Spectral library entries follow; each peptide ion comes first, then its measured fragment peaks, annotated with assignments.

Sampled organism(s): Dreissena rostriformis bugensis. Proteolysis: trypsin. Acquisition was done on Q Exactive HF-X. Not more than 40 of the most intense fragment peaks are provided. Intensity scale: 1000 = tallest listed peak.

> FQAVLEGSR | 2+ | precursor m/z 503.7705
<peaks>
101.071; 80 <immonium Q>
105.066; 252
110.072; 113
120.081; 1000 <immonium F>
129.102; 770
130.087; 135
136.076; 132
145.097; 203
147.113; 357
159.091; 77
165.102; 384
173.092; 92
175.119; 297 <y1>
181.061; 153
201.124; 85
204.135; 210
207.113; 142
216.098; 341 <y4-NH3++>
226.119; 135
226.155; 155
229.119; 91
233.165; 95
244.130; 131
244.165; 658
259.108; 151 <b2-NH3>
260.141; 77
275.171; 93
276.135; 316 <b2>
286.150; 75
319.172; 183 <y3>
347.171; 141 <b3>
448.215; 114 <y4>
561.299; 291 <y5>
660.368; 255 <y6>
689.372; 336
731.404; 859 <y7>
773.398; 91
790.421; 603
842.435; 155 <y8-NH3>
901.455; 76
</peaks>
Estimated confidence: 99%

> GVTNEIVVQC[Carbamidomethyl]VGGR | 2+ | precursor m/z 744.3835
<peaks>
120.081; 215
129.102; 345 <a2>
136.076; 227
147.112; 73
157.097; 93 <b2>
173.129; 297 <internal VT-CO>
175.119; 181 <y1>
201.123; 143 <internal VT>
216.098; 147 <internal TN>
244.094; 105 <internal NE>
258.144; 101 <b3>
289.162; 124 <y3>
301.187; 109
345.140; 199 <internal TNE>
357.177; 71 <internal NEI>
385.257; 211
388.222; 195
456.293; 105
484.204; 119 <b5-NH3>
501.230; 116 <b5>
514.301; 108
548.263; 178 <y5>
563.818; 115
586.365; 75
592.327; 148
643.342; 163
659.291; 79 <y6-NH3>
676.320; 338 <y6>
701.394; 74
772.387; 184
775.388; 668 <y7>
874.456; 1000 <y8>
935.443; 112
987.540; 482 <y9>
1029.553; 91
1050.473; 95
1116.578; 129 <y10>
1165.500; 102
1231.633; 79
1286.687; 94
</peaks>
Estimated confidence: 99%

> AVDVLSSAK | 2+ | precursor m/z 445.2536
<peaks>
110.072; 164
120.081; 203
129.102; 646 <y1-H2O>
130.087; 121 <y1-NH3>
136.076; 1000
143.118; 628 <a2>
147.113; 248 <y1>
157.134; 410
171.113; 193 <b2>
173.129; 92
175.119; 382
187.108; 136
187.144; 627
201.124; 111 <y2-NH3>
207.113; 289
215.104; 99
215.140; 119
235.118; 170
235.145; 253
260.198; 154
272.172; 185
341.019; 154
352.673; 105
359.029; 301
392.213; 137 <y4>
443.139; 131
502.311; 153
505.299; 114 <y5>
540.260; 210
604.368; 95 <y6>
607.283; 97
614.290; 281
628.342; 607
631.353; 301
655.287; 331
703.334; 92
704.334; 194
719.393; 300 <y7>
730.417; 91
791.404; 164
</peaks>
Estimated confidence: 99%

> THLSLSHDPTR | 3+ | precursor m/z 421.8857
<peaks>
102.055; 288
104.053; 156
110.072; 1000 <immonium H>
113.071; 133
120.081; 357
129.102; 783
130.086; 119
136.076; 521
147.113; 144
158.093; 161 <y1-NH3>
175.119; 836 <y1>
239.114; 256 <b2>
257.160; 123
266.125; 474
305.136; 138
323.147; 298
362.695; 138
363.181; 488
373.220; 611 <y3>
394.218; 465
400.231; 328
439.734; 551
443.237; 155
456.728; 119 <y8++>
461.255; 228
471.230; 172
474.214; 225
488.245; 120 <y4>
491.258; 407
501.275; 125
505.254; 375
526.776; 287
540.772; 187
549.245; 130
555.286; 207
569.278; 170
583.795; 333
597.797; 165
606.264; 175
861.435; 126
</peaks>
Estimated confidence: 99%

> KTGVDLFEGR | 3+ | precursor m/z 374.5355
<peaks>
110.071; 86
112.087; 48 <immonium R-NH3>
120.081; 1000 <immonium F>
129.102; 450
130.086; 66
136.076; 52
141.101; 65
147.113; 130
158.092; 120 <y1-NH3>
159.092; 128
170.060; 50
173.128; 68
175.119; 369 <y1>
183.112; 92
183.149; 45
201.123; 108
215.113; 65 <y2-NH3>
232.140; 391 <y2>
244.165; 52
249.123; 77
261.157; 48 <internal LF>
272.175; 46
294.180; 46
326.145; 43
335.191; 51
343.172; 87 <y3-H2O>
357.069; 50
358.067; 47
361.182; 484 <y3>
386.238; 59 <b4>
408.224; 42
462.247; 45
483.254; 77 <b5-H2O>
501.264; 339 <b5>
508.250; 405 <y4>
521.306; 56
586.352; 53 <a6>
614.352; 75 <b6>
634.349; 47
793.414; 71
</peaks>
Estimated confidence: 99%